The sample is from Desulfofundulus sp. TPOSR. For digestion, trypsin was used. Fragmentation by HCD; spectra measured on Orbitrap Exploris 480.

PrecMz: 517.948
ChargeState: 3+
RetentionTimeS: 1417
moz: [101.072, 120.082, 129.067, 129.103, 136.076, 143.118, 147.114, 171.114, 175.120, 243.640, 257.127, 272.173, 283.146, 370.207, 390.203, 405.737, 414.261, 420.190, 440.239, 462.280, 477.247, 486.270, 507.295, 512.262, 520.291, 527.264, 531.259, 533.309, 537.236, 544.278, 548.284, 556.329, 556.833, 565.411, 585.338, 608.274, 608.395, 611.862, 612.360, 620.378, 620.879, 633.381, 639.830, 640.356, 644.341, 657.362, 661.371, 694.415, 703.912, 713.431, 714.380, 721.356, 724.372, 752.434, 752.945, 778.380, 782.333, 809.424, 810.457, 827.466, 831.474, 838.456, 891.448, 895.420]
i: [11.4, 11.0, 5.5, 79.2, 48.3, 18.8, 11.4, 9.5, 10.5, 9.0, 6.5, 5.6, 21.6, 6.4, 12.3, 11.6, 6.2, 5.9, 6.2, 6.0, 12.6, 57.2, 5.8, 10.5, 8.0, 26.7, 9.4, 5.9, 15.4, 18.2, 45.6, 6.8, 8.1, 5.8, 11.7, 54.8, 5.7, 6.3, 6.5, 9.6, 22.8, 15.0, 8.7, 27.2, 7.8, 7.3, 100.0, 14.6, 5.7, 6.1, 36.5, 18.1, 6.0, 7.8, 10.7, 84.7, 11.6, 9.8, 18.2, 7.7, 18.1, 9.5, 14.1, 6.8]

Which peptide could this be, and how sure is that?
KYNAAIIGLAM(+15.99)NEK
Confidence: firm

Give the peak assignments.
129.103 = y1-H2O | 136.076 = imm. Y | 143.118 = internal-IG-CO | 147.114 = y1 | 171.114 = internal-IG | 257.127 = internal-NAA | 370.207 = internal-NAAI | 390.203 = y3 | 420.190 = internal-YNAA | 477.247 = b4 | 520.291 = a5 | 531.259 = b5-NH3 | 537.236 = y4 | 544.278 = y5-CH4SO | 548.284 = b5 | 608.274 = y5 | 644.341 = b6-NH3 | 657.362 = y6-CH4SO | 661.371 = b6 | 714.380 = y7-CH4SO | 721.356 = y6 | 778.380 = y7 | 827.466 = y8-CH4SO | 831.474 = b8
Probably co-isolated: YFKVGEIKVPGGQK, 3+, precursor 517.30. Ions: 486.270 = y5 | 585.338 = y6 | 713.431 = y7 | 724.372 = b6